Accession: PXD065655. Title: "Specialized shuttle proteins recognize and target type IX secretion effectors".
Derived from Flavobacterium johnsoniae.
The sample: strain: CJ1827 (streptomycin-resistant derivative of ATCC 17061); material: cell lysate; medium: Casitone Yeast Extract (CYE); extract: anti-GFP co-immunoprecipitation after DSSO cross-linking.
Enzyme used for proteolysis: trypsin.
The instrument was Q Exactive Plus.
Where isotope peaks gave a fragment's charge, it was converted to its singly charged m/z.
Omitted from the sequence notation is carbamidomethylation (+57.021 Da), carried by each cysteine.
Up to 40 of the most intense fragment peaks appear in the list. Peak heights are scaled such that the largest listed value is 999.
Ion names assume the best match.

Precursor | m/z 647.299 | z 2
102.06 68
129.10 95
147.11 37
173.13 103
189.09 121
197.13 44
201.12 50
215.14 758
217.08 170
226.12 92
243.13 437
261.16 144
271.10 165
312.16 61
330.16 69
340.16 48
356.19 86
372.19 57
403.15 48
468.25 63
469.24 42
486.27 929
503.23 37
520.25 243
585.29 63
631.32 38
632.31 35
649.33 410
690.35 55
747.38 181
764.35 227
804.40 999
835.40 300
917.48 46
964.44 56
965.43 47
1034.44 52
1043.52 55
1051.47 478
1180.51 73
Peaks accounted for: 147.11 (y1) | 261.16 (y2) | 486.27 (y4) | 649.33 (y5) | 764.35 (y6) | 835.40 (y7) | 964.44 (y8) | 1051.47 (y9) | 1180.51 (y10) | 243.13 (b2) | 330.16 (b3) | 129.10 (y1-18) | 372.19 (y3-17) | 468.25 (y4-18) | 469.24 (y4-17) | 632.31 (y5-17) | 1034.44 (y9-17) | 312.16 (b3-18) | 215.14 (a2) | 189.09 (internal ES-28) | 217.08 (internal ES) | 226.12 (internal PQ) | 340.16 (internal PQN) | 403.15 (internal SEAD) | 503.23 (internal YPQN) | 102.06 (Imm-E)
Shortlist:
  LESEADYPQNK, probability 99%
PTMs: none
Matched intensity: 69%
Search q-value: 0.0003
Taxon: Flavobacterium johnsoniae
Residues whose order the peaks leave open: P8-Q9